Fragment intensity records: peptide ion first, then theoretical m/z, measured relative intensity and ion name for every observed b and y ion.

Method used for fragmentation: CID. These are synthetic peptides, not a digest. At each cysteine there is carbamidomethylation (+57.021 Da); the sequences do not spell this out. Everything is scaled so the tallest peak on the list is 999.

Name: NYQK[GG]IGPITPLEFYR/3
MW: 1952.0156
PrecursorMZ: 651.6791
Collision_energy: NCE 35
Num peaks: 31
278.114 70 b2
338.182 30 y2
381.201 20 b5(2+)
406.172 100 b3
412.719 769 y6(2+)
458.238 40 b7(2+)
463.243 320 y7(2+)
485.251 90 y3
514.780 140 b8(2+)
519.785 10 y8(2+)
565.304 270 b9(2+)
568.311 509 y9(2+)
596.822 370 y10(2+)
614.293 320 y4
670.372 20 b11(2+)
727.377 100 y5
734.893 30 b12(2+)
761.394 280 b5
774.433 130 y12(2+)
808.428 30 b13(2+)
818.416 190 b6
824.430 999 y6
838.462 220 y13(2+)
915.468 20 b7
919.994 10 y14(2+)
925.478 440 y7
1028.552 90 b8
1038.562 30 y8
1129.600 180 b9
1135.615 30 y9
1192.636 20 y10

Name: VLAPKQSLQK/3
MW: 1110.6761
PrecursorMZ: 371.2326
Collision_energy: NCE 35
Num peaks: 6
213.160 150 b2
284.197 30 b3
414.751 170 y7(2+)
450.269 999 y8(2+)
475.287 10 y4
506.811 230 y9(2+)

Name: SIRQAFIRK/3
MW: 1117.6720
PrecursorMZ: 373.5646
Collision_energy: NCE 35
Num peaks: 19
147.113 30 y1
201.123 50 b2
208.653 30 y3(2+)
243.145 30 b4(2+)
278.664 40 b5(2+)
282.187 170 y4(2+)
303.214 150 y2
317.705 60 y5(2+)
352.198 70 b6(2+)
357.224 50 b3
416.298 609 y3
459.785 999 y7(2+)
485.283 90 b4
486.791 270 b8(2+)
516.327 120 y8(2+)
556.320 250 b5
563.366 320 y4
634.404 50 y5
703.389 50 b6

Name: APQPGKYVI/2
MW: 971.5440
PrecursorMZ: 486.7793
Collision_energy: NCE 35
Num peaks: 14
169.097 50 b2
231.170 40 y2
297.156 120 b3
371.698 40 b7(2+)
394.234 719 y3
402.734 40 y7(2+)
421.232 659 b8(2+)
451.230 539 b5
522.329 10 y4
579.325 140 b6
676.403 999 y6
742.388 80 b7
804.461 100 y7
841.457 360 b8

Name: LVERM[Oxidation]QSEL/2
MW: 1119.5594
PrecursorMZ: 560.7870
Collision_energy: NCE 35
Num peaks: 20
213.160 110 b2
261.145 40 y2
342.202 30 b3
348.177 80 y3
387.202 40 b6(2+)
390.189 20 y6(2+)
430.718 180 b7(2+)
454.711 90 y7(2+)
476.235 60 y4
495.240 999 b8(2+)
498.303 90 b4
504.245 390 y8(2+)
623.271 40 y5
645.339 60 b5
773.397 280 b6
779.372 100 y6
860.429 290 b7
908.414 410 y7
989.472 110 b8
1007.483 30 y8

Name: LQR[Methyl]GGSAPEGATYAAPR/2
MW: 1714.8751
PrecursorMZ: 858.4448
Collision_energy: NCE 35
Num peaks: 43
242.150 10 b2
272.172 60 y2
343.209 40 y3
412.267 110 b3
414.246 70 y4
455.741 10 b9(2+)
469.288 40 b4
484.251 20 b10(2+)
516.759 30 y10(2+)
519.770 20 b11(2+)
526.310 60 b5
552.278 40 y11(2+)
570.294 30 b12(2+)
577.309 110 y5
595.794 40 y12(2+)
613.342 50 b6
624.304 20 y13(2+)
651.826 20 b13(2+)
652.815 40 y14(2+)
678.357 150 y6
684.379 180 b7
687.344 50 b14(2+)
722.863 80 b15(2+)
737.873 90 y15(2+)
749.394 50 y7
771.389 10 b16(2+)
781.432 30 b8
801.903 110 y16(2+)
806.416 999 y8
910.474 689 b9
935.458 50 y9
967.496 30 b10
1032.511 919 y10
1038.533 90 b11
1103.548 250 y11
1139.580 80 b12
1190.580 110 y12
1247.601 190 y13
1302.644 80 b13
1304.623 859 y14
1373.681 170 b14
1444.718 460 b15
1541.771 60 b16

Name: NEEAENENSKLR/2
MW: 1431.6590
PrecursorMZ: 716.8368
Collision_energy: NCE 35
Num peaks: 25
244.093 220 b2
288.203 170 y2
373.135 350 b3
373.711 50 y6(2+)
416.298 100 y3
430.733 60 y7(2+)
444.173 160 b4
495.254 30 y8(2+)
503.330 200 y4
530.773 290 y9(2+)
573.215 100 b5
595.294 989 y10(2+)
617.373 450 y5
659.815 280 y11(2+)
687.258 60 b6
746.416 320 y6
816.301 100 b7
860.458 999 y7
930.344 40 b8
989.501 749 y8
1017.376 40 b9
1060.538 979 y9
1145.471 60 b10
1189.581 430 y10
1258.555 150 b11